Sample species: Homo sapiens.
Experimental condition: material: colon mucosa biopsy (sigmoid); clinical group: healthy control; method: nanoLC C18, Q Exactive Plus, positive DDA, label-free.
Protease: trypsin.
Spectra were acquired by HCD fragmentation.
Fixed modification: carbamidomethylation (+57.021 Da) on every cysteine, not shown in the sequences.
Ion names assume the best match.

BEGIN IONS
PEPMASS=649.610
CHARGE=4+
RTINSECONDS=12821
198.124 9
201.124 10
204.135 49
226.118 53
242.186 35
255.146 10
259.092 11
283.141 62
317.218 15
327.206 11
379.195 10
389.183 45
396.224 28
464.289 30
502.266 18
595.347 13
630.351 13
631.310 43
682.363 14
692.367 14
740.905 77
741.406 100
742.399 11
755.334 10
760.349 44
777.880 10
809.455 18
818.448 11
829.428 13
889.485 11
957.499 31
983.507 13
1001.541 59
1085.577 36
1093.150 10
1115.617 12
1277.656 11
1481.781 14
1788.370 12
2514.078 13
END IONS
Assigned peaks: [(204.135, "y2"), (242.186, "b2"), (283.141, "internal PGQ"), (317.218, "y3"), (389.183, "internal PQY"), (396.224, "internal LPGQ"), (464.289, "y4"), (502.266, "internal PQYL"), (630.351, "b5"), (631.310, "internal PQYLE"), (682.363, "y6"), (692.367, "y12^2"), (740.905, "y13^2"), (741.406, "y13^2 M+1"), (760.349, "internal PQYLEE"), (829.428, "y7"), (957.499, "y8"), (983.507, "b8-H2O"), (1001.541, "b8"), (1085.577, "y9")]
Best candidate: LKPQYLEELPGQLKQFSMFLGK selected as M+1
Confidence: 90%
Close rivals: nothing close
Mods: none | Calculated mass: 2593.3978 Da | Matched intensity: 73% | Bonds covered: 12 of 21 | Protein: Glutathione S-transferase Mu 3 (GSTM3, P21266) | Measured neutral mass: 2594.411 Da (M+1 peak) | Order not shown by the fragments: L1-K2, P3-Y5, L6-E8, G11-L13, S17-M18, G21-K22